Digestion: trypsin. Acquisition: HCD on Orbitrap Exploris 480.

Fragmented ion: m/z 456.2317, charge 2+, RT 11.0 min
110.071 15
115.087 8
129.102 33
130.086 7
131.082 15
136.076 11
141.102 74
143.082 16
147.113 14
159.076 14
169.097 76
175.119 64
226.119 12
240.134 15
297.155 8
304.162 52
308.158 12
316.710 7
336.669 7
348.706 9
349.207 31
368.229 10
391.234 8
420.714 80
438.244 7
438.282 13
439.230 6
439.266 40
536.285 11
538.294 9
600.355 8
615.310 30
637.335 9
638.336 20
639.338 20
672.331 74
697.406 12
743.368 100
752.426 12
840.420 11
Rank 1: APAGPVN[Deamidated]ER (prob. 98%)
Monoisotopic mass: 910.4508 Da; Error: -2.2 ppm; Share of listed intensity explained: 63%; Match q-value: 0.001; Protein: succinate dehydrogenase (sdhA, A0A8G1ZKM0); Order not shown by the fragments: P5-N7
Assigned peaks: 141.10 a2, 169.10 b2, 175.12 y1, 226.12 int. PAG, 240.13 b3, 297.16 b4, 304.16 y2, 308.16 y5^2+, 336.67 y6^2+, 420.71 y8^2+, 615.31 y5, 672.33 y6, 743.37 y7, 840.42 y8